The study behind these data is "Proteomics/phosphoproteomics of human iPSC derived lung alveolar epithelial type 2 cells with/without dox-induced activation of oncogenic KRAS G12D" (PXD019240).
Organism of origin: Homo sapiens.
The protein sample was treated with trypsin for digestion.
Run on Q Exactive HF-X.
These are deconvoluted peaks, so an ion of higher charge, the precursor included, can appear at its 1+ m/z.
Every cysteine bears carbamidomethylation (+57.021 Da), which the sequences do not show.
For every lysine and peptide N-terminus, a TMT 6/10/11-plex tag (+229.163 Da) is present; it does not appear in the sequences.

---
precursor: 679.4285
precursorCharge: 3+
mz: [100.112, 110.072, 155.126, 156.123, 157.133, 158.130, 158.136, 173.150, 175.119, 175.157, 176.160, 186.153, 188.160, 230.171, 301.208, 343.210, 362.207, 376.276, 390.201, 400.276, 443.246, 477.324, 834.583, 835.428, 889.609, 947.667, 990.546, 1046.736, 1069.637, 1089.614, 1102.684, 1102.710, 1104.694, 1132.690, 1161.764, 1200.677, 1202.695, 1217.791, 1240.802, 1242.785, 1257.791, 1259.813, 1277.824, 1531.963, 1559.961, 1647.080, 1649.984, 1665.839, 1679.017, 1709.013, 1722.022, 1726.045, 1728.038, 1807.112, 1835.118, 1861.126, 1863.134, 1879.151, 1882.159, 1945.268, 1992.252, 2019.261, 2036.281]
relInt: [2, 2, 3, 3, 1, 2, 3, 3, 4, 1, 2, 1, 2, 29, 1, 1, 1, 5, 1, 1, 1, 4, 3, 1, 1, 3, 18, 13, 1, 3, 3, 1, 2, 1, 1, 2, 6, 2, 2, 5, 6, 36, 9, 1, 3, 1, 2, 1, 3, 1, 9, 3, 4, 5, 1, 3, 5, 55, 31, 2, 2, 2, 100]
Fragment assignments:
2036.28,prec
230.17,cleaved tag
990.55,b(4)
1046.74,y(5)
1202.70,b(6)
376.28,y(1)
477.32,y(2)
947.67,y(4)
1559.96,b(7)
834.58,y(3)
1089.61,b(5)
1161.76,y(6)
390.20,b(1)
1647.08,y(8)
362.21,a(1)
1531.96,a(7)
Top candidate: CKQDVLKTK
Certainty: good, 90%
Modifications: only the fixed ones
Molecular formula: C79[13C]16H166N18[15N]4O23S
Calculated mass: 2035.2635 Da
Precursor mass error: +0.1 ppm
Matched intensity: 45%
Bond coverage: 7 of 8
Protein match: Protein kinase C and casein kinase substrate in neurons protein 2 (PACSIN2, Q9UNF0)
Taxon: Homo sapiens
Precursor neutral mass: 2035.264 Da
Order taken from the database: K2-Q3